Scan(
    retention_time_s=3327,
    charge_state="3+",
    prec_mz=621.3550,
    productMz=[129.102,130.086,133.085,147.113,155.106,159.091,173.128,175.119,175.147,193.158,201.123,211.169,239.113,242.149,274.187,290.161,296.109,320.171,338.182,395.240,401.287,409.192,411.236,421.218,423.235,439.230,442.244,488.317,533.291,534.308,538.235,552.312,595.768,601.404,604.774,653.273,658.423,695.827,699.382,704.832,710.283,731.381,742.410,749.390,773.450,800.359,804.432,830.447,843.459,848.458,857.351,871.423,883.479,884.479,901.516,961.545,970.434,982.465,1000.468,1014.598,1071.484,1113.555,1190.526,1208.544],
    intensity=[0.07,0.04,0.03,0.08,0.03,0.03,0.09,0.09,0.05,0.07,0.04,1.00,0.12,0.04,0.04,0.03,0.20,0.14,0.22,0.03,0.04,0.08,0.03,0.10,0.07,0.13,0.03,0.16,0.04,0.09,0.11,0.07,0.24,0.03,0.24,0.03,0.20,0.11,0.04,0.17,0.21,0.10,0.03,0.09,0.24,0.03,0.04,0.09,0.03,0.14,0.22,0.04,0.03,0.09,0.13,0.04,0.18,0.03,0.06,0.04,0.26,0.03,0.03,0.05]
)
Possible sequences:
1) LATHPAGTVLQDGISLIR: very strong, 99%
Modifications: none
Formula: C82H140N24O25
Mass error: +0.5 ppm
Share of listed intensity explained: 24%
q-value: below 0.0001
Fragment assignments:
m/z 175.12: y1
m/z 401.29: y3
m/z 488.32: y4
m/z 601.40: y5
m/z 658.42: y6
m/z 773.45: y7
m/z 901.52: y8
m/z 1014.60: y9
m/z 423.24: b4
m/z 749.39: b8
m/z 848.46: b9
m/z 961.55: b10
m/z 731.38: b15++
m/z 884.48: y8-NH3
m/z 830.45: b9-H2O
m/z 395.24: a4

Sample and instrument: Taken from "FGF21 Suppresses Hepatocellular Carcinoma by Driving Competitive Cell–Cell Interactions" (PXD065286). The sample derives from Canis lupus familiaris. The peptides result from digestion with trypsin. Spectra were acquired on Q Exactive.